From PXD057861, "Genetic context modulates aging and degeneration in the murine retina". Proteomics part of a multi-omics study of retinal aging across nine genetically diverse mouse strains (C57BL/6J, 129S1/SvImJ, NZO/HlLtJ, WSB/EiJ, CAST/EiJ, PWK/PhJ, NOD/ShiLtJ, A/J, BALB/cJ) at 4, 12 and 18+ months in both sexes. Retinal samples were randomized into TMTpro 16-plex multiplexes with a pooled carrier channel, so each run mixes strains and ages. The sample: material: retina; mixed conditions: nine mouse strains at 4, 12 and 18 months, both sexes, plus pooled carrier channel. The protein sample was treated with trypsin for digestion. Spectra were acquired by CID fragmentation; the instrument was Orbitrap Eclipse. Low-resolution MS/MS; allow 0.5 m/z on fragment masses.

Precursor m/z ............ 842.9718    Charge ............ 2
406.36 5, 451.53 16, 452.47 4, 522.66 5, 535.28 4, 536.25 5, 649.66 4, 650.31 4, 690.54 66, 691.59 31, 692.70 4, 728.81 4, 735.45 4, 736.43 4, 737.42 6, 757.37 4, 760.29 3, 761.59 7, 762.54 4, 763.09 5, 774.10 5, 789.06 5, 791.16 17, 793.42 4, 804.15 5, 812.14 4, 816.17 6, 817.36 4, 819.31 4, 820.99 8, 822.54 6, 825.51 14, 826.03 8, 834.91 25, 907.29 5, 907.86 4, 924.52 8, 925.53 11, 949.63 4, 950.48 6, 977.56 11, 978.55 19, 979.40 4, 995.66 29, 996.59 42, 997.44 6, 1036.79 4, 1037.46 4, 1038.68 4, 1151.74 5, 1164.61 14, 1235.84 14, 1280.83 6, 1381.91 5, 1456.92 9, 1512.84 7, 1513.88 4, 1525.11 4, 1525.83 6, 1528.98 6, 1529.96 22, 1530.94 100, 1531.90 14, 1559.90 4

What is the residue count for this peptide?
It has 11 residues.

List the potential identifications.
[TMTpro]-TENSTSAPAAK[TMTpro], 99%

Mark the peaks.
451.53 (y1); 690.54 (y4); 761.59 (y5); 949.63 (y7); 1036.79 (y8); 406.36 (b1); 535.28 (b2); 736.43 (b4); 924.52 (b6); 995.66 (b7); 977.56 (b7-18); 978.55 (b7-17); 834.91 (prec-17^2+); 452.47 (y1 M+1); 691.59 (y4 M+1); 979.40 (b7-17 M+1)

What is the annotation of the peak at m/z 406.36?
At m/z 406.36: b1, corresponding to the first residue (T), charge 1+.

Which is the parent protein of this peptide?
Histone H1.0 (H1-0, P10922), residues 2 to 12 (other genes whose proteins hold it: 1).